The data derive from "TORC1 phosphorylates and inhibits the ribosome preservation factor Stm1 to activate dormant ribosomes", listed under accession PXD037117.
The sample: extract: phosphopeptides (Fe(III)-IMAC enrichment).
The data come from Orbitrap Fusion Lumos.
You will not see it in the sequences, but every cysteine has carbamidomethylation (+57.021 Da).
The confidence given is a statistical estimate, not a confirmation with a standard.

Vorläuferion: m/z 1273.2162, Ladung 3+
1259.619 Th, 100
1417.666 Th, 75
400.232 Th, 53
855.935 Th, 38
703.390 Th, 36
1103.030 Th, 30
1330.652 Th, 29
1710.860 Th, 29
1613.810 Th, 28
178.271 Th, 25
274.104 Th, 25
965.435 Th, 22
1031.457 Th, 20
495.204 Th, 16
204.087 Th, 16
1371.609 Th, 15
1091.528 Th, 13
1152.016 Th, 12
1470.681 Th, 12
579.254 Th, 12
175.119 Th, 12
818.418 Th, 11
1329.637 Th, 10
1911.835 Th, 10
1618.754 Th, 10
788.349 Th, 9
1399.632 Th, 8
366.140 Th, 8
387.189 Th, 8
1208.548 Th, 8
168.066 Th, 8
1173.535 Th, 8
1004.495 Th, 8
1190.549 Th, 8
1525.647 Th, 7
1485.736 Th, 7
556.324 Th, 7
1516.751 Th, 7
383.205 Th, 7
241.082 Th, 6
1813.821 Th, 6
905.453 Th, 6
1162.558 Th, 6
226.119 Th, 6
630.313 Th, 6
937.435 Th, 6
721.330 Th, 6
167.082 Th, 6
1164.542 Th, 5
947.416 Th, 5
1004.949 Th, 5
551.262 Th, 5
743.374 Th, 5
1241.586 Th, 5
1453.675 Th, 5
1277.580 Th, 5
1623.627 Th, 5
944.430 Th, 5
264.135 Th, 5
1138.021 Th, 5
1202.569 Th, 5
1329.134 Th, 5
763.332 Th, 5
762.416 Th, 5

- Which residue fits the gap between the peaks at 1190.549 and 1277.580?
  It works out to 87.031, which fits serine (S) (residue mass 87.032).

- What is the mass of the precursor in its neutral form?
  A neutral mass of 3816.627 Da follows from (m/z − 1.00728) × 3.

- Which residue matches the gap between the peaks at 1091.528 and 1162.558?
  A difference of 71.030 is observed; it matches alanine (A), residue mass 71.037.

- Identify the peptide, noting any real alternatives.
  SGEIPSEQHPGASAS[Phospho]PPCAS[Phospho]PPVSAPASWDFGVPQR, 95%

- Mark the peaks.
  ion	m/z
y1	175.119
int(PQ)	226.119
b3	274.104
y3-NH3	383.205
b4	387.189
y3	400.232
y5	556.324
int(PSEQH)	579.254
y11^2	630.313
y6	703.390
y7	818.418
y16^2	855.935
a9	937.435
b9-H2O	947.416
b9	965.435
y8	1004.495
y9	1091.528
y21-H3PO4^2	1103.030
y21^2	1152.016
y10	1162.558
b12	1190.549
y11	1259.619
b13	1277.580
y12	1330.652
y14	1516.751
y15	1613.810
y16	1710.860

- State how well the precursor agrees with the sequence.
  Calculated m/z 1273.2166 implies an error of -0.3 ppm.

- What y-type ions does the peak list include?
  y1, y3, y5, y6, y7, y8, y9, y10, y11, y12, y14, y15, y16 and y21.